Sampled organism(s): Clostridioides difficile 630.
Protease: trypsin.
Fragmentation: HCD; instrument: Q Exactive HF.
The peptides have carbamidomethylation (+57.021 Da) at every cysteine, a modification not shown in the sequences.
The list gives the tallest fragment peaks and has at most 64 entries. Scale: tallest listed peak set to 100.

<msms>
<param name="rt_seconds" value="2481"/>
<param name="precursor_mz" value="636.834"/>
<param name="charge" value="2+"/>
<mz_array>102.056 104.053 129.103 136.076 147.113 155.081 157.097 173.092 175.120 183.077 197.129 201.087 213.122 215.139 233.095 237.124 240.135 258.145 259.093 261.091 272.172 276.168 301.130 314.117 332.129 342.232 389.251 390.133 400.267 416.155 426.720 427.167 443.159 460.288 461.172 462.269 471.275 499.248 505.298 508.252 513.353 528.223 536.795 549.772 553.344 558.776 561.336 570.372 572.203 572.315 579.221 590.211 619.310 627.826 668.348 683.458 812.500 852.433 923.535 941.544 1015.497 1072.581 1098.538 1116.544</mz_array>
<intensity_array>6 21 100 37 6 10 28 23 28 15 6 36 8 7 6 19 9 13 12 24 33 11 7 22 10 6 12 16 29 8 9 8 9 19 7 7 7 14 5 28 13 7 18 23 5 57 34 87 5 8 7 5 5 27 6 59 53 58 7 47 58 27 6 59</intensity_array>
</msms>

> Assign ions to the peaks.
175.120 = y_1; 272.172 = y_2; 400.267 = y_3; 513.353 = y_4; 570.372 = y_5; 683.458 = y_6; 342.232 = y_6++; 812.500 = y_7; 941.544 = y_8; 471.275 = y_8++; 1072.581 = y_9; 536.795 = y_9++; 572.315 = y_10++; 201.087 = b_2; 332.129 = b_3; 461.172 = b_4; 590.211 = b_5; 553.344 = y_5-NH3; 923.535 = y_8-H2O; 462.269 = y_8-H2O++; 183.077 = b_2-H2O; 314.117 = b_3-H2O; 443.159 = b_4-H2O; 572.203 = b_5-H2O; 102.056 = a_1; 173.092 = a_2; 627.826 = precursor-H2O++; 233.095 = ME-CO internal; 259.093 = EE internal; 261.091 = ME internal; 390.133 = MEE internal; 104.053 = imm. M

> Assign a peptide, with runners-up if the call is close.
1. EAMEELGIKPR: 0.99

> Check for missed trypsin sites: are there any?
No.

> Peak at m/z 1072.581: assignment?
m/z 1072.581 represents y_9, namely the last 9 residues (MEELGIKPR), charge 1+.